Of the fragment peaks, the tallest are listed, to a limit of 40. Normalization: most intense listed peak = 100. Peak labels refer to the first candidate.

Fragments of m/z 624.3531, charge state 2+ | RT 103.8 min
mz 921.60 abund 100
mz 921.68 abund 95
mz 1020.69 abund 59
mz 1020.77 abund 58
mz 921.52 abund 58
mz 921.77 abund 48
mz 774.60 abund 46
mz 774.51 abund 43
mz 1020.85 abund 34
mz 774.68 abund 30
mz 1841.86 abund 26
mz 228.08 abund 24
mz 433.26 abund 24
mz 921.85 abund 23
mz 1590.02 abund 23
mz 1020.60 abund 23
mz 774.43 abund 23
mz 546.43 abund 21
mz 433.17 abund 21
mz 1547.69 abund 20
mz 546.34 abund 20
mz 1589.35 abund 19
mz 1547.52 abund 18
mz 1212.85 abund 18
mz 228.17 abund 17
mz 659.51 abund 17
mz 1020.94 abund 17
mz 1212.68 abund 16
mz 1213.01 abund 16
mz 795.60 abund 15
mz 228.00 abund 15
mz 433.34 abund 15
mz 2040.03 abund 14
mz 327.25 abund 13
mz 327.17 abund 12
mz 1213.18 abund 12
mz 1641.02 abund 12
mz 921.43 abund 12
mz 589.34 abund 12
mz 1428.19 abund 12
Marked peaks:
433.26	y4
546.43	y5 +L
659.51	y6 +L
774.60	y7 +D
921.60	y8 +F
1020.69	y9 +V
228.08	b2 +LN
327.25	b3 +V
589.34	b5 +FD
Likeliest peptide: LNVFDLLNATK
Posterior probability: 0.90
Elemental formula: C57H94N14O17
Calculated monoisotopic mass: 1246.6921 Da
Precursor error: -0.4 ppm
Bonds covered: 6 of 10
Precursor neutral mass: 1246.692 Da
Termini: one end was not made by the enzyme
Order not shown by the fragments: L1-N2, N8-K11

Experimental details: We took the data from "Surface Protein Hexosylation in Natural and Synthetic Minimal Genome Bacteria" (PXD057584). The study's record names Mycoplasmoides genitalium G37 and Mycoplasma mycoides subsp. capri str. GM12. Stationary-phase cells grown in SP4 with maltose, PBS-washed, osmotically lysed, membranes pelleted at 36,000 x g; Rapigest, reduction/alkylation, trypsin/Lys-C digest, C18 cleanup; nanoLC C18 on Orbitrap Velos Pro, top-18 CID DDA. The proteins underwent trypsin digestion. MS/MS acquired on LTQ Orbitrap Velos Pro. The fragment scans are low resolution (about ±0.5 m/z).